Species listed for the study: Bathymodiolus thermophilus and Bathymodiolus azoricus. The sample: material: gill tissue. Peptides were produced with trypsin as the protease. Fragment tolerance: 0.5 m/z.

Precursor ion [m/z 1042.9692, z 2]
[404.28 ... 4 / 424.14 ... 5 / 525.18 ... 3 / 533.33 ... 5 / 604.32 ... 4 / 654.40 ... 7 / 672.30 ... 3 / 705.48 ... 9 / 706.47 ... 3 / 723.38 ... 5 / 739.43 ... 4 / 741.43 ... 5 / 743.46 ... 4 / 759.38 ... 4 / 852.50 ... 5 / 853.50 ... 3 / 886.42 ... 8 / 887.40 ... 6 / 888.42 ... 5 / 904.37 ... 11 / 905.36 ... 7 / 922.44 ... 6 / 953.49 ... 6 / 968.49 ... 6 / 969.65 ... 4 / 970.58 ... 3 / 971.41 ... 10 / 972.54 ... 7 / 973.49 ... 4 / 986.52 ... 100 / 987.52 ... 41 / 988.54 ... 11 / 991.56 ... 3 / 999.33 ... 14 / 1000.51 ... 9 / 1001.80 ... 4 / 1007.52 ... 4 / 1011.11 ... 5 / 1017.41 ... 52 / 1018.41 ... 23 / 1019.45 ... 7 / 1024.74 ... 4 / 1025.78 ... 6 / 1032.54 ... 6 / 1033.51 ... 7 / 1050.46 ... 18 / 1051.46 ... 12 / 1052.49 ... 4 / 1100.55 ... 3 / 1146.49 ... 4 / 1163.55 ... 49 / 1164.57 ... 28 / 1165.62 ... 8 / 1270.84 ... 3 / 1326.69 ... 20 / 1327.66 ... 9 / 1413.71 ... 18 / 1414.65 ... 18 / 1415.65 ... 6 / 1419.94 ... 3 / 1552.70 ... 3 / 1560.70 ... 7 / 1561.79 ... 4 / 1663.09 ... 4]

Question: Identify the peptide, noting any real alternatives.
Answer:
#1 M[Oxidation]FETFSYLPTM[Oxidation]TAEQTR, 0.99

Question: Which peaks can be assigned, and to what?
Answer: y3 404.28 | y4 533.33 | y5 604.32 | y6 705.48 | y7 852.50 | y8 953.49 | y9 1050.46 | y10 1163.55 | y11 1326.69 | y12 1413.71 | y13 1560.70 | b3 424.14 | b4 525.18 | b5 672.30 | b6 759.38 | b7 922.44 | b13 1552.70 | y9-H2O 1032.54 | y9-NH3 1033.51 | y10-NH3 1146.49 | b5-H2O 654.40 | b6-H2O 741.43 | b7-H2O 904.37 | b8-H2O 1017.41 | a8 1007.52 | y6 M+1 706.47 | y7 M+1 853.50 | b8-H2O M+1 1018.41 | y9 M+1 1051.46 | y10 M+1 1164.57 | y11 M+1 1327.66 | y12 M+1 1414.65 | y13 M+1 1561.79